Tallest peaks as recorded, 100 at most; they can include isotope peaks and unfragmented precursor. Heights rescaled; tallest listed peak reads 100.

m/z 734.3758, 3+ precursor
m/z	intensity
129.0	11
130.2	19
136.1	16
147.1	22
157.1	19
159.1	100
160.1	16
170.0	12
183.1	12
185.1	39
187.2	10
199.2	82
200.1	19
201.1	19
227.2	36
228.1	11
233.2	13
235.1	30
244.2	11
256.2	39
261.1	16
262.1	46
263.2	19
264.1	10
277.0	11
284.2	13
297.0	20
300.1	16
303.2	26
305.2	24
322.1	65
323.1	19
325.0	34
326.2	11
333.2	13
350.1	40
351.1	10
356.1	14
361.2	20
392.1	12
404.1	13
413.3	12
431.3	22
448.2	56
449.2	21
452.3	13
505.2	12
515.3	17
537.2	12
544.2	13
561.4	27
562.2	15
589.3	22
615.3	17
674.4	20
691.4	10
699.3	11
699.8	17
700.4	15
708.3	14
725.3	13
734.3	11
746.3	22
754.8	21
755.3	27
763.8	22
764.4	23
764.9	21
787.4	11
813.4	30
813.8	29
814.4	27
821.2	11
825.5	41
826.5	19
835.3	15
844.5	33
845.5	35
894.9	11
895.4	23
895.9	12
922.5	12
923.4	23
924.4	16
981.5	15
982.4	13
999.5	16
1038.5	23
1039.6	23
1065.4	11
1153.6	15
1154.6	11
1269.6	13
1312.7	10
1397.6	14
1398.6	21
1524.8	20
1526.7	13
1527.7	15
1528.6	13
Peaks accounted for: 147.1 is y1, 262.1 is y2, 361.2 is y3, 448.2 is y4, 561.4 is y5, 674.4 is y6, 787.4 is y7, 844.5 is y8, 981.5 is y9, 1038.5 is y10, 1153.6 is y11, 1397.6 is y13, 1526.7 is y14, 763.8 is y14 2+, 813.4 is y15 2+, 895.4 is y16 2+, 227.2 is b2, 413.3 is b3, 708.3 is b12 2+, 1527.7 is b13, 244.2 is y2-H2O, 544.2 is y5-NH3, 199.2 is a2, 136.1 is Imm-Y, 159.1 is Imm-W, 449.2 is y4 isotope, 1154.6 is y11 isotope, 1528.6 is b13 isotope
Assignment: LLWYVEEDDGHGLLLSVDK
P(correct): 99%
Mods: none
Molecular formula: C101H153N23O32
Calculated mass: 2200.1052 Da
Backbone bonds with an ion: 16 of 18
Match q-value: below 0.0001
Source protein: Methyltransferase small domain-containing protein (Tery_4387, Q10WJ8)
Precursor neutral mass: 2200.106 Da
Residues the ladder does not order: E7-D8

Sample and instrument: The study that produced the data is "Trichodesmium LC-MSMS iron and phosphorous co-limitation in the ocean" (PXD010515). This one is from Trichodesmium erythraeum IMS101. Recorded for this sample: strain: IMS101. Digested with trypsin. What were the spectra measured on? Orbitrap Fusion. Fragments were measured at unit resolution, so match them within 0.5 m/z.